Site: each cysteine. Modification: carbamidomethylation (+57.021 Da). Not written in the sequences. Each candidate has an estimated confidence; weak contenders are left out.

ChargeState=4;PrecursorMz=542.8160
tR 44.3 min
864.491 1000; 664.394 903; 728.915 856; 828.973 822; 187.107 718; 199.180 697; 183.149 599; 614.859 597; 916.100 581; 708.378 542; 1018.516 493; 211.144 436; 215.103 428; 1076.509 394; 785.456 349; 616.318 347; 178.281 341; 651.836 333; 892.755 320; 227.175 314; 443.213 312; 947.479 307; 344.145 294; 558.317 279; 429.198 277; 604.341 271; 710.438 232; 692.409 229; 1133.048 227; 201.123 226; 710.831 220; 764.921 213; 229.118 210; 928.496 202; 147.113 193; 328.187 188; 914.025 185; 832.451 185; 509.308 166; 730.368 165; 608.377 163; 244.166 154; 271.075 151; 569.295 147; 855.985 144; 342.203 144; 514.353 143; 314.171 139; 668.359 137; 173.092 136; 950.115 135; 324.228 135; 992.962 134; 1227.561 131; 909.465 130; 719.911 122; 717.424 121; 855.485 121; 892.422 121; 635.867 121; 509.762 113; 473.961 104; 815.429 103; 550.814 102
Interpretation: ILDVASLEVLNEVNRRSLK, 99%
Modifications: none
Chemical formula: C94H166N28O30
Mass error: +1.1 ppm
Share of listed intensity explained: 37%
Bonds covered: 10 of 18
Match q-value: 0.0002
Neutral mass: 2167.235 Da
Order taken from the database: N11-L18
Peak labels: 864.491 y(15)++, 664.394 y(11)++, 728.915 y(12)++, 828.973 y(14)++, 199.180 a(2), 614.859 y(10)++, 785.456 y(13)++, 227.175 b(2), 558.317 y(9)++, 147.113 y(1), 328.187 int LDV, 914.025 y(16)++, 855.985 y(15)-NH3++, 342.203 b(3), 719.911 y(12)-H2O++, 855.485 y(15)-H2O++

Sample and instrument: Species in the dataset: Homo sapiens and Mus musculus. The protease here was trypsin. Fragmentation was carried out by HCD, with Orbitrap Fusion Lumos as the instrument.